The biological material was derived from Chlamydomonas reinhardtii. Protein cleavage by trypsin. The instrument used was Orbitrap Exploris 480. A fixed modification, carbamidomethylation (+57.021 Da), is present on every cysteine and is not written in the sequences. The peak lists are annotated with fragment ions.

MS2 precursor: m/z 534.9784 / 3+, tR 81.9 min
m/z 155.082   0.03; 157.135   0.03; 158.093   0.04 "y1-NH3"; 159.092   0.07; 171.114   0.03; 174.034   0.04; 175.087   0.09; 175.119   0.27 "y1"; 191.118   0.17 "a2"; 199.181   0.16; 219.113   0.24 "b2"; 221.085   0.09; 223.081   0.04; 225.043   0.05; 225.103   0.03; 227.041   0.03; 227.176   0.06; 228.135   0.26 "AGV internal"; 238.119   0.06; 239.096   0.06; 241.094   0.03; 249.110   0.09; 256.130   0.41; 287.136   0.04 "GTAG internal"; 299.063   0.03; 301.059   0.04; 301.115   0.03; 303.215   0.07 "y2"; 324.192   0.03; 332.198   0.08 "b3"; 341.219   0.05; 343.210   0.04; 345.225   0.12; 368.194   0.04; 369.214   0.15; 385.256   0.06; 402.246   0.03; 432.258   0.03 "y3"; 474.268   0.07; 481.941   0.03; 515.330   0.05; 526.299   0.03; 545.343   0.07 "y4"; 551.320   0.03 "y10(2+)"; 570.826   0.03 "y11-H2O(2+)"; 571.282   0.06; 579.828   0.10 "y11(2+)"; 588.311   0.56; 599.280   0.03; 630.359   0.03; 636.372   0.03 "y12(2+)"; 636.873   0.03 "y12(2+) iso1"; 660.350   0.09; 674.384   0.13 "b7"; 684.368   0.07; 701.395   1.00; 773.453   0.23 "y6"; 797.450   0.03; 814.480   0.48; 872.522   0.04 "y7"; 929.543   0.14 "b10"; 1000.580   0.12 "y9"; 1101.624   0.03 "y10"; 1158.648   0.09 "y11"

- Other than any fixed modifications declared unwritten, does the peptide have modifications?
  No, none.

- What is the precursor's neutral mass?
  1601.913 Da, found by subtracting 1.00728 from the m/z and multiplying the difference by 3.

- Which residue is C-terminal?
  Arginine, R.

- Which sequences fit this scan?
  FALIGTAGVVELEKR
Posterior probability: 99%

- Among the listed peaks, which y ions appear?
  y1, y2, y3, y4, y6, y7, y9, y10, y11 and y12.

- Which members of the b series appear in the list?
  b2, b3, b7 and b10.

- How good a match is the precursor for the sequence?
  Theoretical m/z 534.9786; mass error -0.4 ppm.

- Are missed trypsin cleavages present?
  Cleavage was missed after K14, for a total of 1.